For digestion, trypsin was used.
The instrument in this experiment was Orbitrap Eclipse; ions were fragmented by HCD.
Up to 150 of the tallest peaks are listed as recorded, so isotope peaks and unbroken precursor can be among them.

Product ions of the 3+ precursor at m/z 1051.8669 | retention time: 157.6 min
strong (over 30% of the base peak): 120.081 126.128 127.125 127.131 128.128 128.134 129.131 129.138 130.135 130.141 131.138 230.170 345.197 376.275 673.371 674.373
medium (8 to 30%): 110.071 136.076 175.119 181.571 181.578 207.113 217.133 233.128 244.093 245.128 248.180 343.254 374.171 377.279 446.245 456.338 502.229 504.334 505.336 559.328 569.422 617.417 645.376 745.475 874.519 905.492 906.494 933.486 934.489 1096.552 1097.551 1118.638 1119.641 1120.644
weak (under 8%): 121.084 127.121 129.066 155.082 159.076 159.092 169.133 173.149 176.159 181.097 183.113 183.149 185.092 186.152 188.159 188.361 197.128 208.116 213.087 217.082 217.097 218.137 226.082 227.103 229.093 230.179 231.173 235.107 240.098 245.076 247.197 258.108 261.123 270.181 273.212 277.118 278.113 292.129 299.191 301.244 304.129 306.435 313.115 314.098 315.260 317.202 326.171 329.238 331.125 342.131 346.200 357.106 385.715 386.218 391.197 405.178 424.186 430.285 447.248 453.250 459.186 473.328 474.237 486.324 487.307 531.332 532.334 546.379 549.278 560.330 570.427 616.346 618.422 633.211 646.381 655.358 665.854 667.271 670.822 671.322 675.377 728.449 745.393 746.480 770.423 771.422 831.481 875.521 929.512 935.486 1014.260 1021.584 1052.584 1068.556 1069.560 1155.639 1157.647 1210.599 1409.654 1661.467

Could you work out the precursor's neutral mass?
Computed: 3152.579 Da. Method: (m/z − 1.00728) × 3.

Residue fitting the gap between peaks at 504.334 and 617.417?
Here the gap is 113.083, a match for leucine or isoleucine (L/I) with its residue mass of 113.084.

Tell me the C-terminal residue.
Lysine, i.e. K.

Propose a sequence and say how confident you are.
[+229.1629]-N[+0.9840]TLNPYYNESFSFEVPFEQIQK[+229.1629]
Estimated confidence: 0.99
Also possible: -

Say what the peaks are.
y(1)	376.275
y(2)	504.334
y(3)	617.417
y(4)	745.475
y(5)	874.519
y(6)	1021.584
y(7)	1118.638
b(1)	345.197
b(2)	446.245
b(3)	559.328
b(4)	673.371
b(5)	770.423
b(6)	933.486
b(7)	1096.552
b(8)	1210.599
y(2)-18	486.324
y(2)-17	487.307
y(4)-17	728.449
b(4)-18	655.358
a(1)	317.202
a(3)	531.332
a(4)	645.376
a(6)	905.492
a(7)	1068.556
internal-NES-18	313.115
internal-EVP	326.171
internal-NES	331.125
internal-PFE	374.171
internal-FEQ	405.178
internal-PYY	424.186
internal-PFEQ	502.229
internal-PYYNE	667.271
imm. F	120.081
imm. Y	136.076
cleaved tag	230.170
reporter	126.128
reporter	127.121
reporter	127.125
reporter	127.131
reporter	128.128
reporter	128.134
reporter	129.131
reporter	129.138
reporter	130.135
reporter	130.141
reporter	131.138
imm. F isotope	121.084
cleaved tag isotope	231.173
b(1) isotope	346.200
y(1) isotope	377.279
b(2) isotope	447.248
y(2) isotope	505.336
b(3) isotope	560.330
y(3) isotope	618.422
a(4) isotope	646.381
b(4) isotope	674.373
b(4) 2nd isotope	675.377
y(4) isotope	746.480
b(5) isotope	771.422
y(5) isotope	875.521
a(6) isotope	906.494
b(6) isotope	934.489
b(6) 2nd isotope	935.486
a(7) isotope	1069.560
b(7) isotope	1097.551
y(7) isotope	1119.641
y(7) 2nd isotope	1120.644

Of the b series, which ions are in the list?
b1, b2, b3, b4, b5, b6, b7 and b8.

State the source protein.
Synaptotagmin-1 (Syt1, P46096), residues 333 to 354.

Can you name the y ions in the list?
y1, y2, y3, y4, y5, y6 and y7.

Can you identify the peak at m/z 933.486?
That peak, m/z 933.486, is b(6): the first 6 residues (NTLNPY), charge 1+.